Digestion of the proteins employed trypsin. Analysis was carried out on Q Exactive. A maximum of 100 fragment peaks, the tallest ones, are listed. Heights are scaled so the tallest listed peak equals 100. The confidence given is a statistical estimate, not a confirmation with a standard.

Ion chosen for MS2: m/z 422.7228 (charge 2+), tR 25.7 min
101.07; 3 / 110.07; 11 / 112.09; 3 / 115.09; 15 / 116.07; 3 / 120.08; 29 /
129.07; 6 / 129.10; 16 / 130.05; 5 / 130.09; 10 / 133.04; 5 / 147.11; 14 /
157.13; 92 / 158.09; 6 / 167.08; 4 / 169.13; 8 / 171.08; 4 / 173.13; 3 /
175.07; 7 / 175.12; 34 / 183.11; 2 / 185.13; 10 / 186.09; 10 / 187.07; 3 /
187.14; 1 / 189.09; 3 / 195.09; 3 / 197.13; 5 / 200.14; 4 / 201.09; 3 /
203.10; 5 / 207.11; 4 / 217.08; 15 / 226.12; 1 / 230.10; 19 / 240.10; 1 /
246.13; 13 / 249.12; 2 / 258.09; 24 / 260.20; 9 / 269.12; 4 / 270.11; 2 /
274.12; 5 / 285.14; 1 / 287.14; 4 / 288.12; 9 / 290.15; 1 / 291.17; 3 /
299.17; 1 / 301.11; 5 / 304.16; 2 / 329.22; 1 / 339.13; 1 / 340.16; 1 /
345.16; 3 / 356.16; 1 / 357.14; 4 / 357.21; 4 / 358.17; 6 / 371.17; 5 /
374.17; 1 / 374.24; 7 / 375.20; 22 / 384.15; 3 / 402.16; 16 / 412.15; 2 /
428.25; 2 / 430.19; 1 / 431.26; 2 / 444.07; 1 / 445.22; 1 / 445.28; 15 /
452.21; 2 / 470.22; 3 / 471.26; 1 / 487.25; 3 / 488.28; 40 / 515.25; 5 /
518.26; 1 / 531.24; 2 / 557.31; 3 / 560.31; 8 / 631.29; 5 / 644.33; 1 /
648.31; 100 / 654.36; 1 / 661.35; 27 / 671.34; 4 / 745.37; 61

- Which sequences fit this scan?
  VPC(+57.02)IAER, probability 0.99

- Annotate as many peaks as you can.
  imm R-NH3	112.09
imm C(cam)	133.04
y1-NH3	158.09
a2	169.13
y1	175.12
b2	197.13
y2-NH3	287.14
y2	304.16
internal C(+57.02)IA	345.16
y3-NH3	358.17
internal PC(+57.02)I	371.17
y3	375.20
y4	488.28
y5-NH3	631.29
y5	648.31
y6	745.37
Likely interfering peptide: AITDANLK, 2+, precursor 423.24. Ions: y1 147.11, b2 185.13, y2 260.20, y3 374.24, y4 445.28, y5 560.31, y6 661.35